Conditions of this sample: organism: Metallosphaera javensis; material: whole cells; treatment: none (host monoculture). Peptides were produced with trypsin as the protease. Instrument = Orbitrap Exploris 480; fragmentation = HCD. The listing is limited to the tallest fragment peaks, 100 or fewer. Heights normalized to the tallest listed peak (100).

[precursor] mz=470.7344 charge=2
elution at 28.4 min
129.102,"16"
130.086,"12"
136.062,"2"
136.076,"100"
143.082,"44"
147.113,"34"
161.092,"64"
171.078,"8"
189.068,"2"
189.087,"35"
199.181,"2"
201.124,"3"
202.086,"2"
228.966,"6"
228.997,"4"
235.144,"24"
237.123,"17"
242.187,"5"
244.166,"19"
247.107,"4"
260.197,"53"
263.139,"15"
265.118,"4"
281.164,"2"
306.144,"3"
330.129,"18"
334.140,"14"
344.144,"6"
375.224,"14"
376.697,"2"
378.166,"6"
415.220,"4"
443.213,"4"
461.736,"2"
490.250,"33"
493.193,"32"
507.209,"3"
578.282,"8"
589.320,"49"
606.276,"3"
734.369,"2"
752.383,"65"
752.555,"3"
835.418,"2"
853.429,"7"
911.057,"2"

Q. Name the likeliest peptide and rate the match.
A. STYVDDIK 99%

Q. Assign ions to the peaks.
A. 129.102 is y1-H2O+; 130.086 is y1-NH3+; 136.076 is Imm-Y; 147.113 is y1+; 161.092 is a2+; 171.078 is b2-H2O+; 189.087 is b2+; 235.144 is int YV-CO; 237.123 is int TY-CO; 242.187 is y2-H2O+; 247.107 is int TY-H2O; 260.197 is y2+; 263.139 is int YV; 265.118 is int TY; 330.129 is int VDD; 334.140 is b3-H2O+; 344.144 is int DDI; 375.224 is y3+; 376.697 is y6++; 378.166 is int YVD; 443.213 is int VDDI; 490.250 is y4+; 493.193 is int YVDD; 589.320 is y5+; 734.369 is y6-H2O+; 752.383 is y6+; 835.418 is y7-H2O+; 853.429 is y7+

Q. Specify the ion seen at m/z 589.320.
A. The peak at m/z 589.320 is y5+: the last 5 residues (VDDIK), charge 1+.

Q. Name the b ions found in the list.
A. b2.